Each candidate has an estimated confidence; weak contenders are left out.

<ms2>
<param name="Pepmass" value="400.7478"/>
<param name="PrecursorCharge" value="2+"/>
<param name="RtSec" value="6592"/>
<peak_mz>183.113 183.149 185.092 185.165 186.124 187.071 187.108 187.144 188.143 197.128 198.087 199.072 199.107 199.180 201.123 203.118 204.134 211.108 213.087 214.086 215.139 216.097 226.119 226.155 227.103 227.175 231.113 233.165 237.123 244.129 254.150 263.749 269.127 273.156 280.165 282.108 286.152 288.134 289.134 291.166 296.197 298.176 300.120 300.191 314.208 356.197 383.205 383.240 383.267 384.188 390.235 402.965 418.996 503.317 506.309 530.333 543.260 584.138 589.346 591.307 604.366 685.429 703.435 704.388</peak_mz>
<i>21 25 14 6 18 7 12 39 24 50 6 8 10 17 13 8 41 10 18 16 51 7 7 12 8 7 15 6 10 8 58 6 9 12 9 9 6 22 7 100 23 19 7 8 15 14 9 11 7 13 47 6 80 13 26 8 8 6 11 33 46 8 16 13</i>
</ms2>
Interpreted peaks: {"204.134": "y(2) +GK", "291.166": "y(3) +S", "390.235": "y(4) +V", "503.317": "y(5) +L", "604.366": "y(6) +T", "703.435": "y(7) +V", "197.128": "b(2) +PV", "298.176": "b(3) +T", "186.124": "y(2)-H2O", "187.108": "y(2)-NH3", "273.156": "y(3)-H2O", "685.429": "y(7)-H2O", "280.165": "b(3)-H2O", "226.119": "VSG-H2O internal", "244.129": "VSG internal", "296.197": "VTL-H2O internal", "300.191": "LVS internal", "314.208": "VTL internal"}
Putative peptide: PVTLVSGK
ID confidence: near certain, 99%
PTMs: none; Cleavages seen: 6 of 7; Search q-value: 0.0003; From protein: Chaperone protein HtpG (htpG, Q8KE61); Position in protein: 531-538; Measured neutral mass: 799.481 Da

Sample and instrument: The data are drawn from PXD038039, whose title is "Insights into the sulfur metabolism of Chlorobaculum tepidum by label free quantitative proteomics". Sample origin: Chlorobaculum tepidum TLS. Experimental condition: material: whole cell lysate; time: 40 hours post incubation. Enzyme: trypsin. For these spectra the fragmentation method was HCD.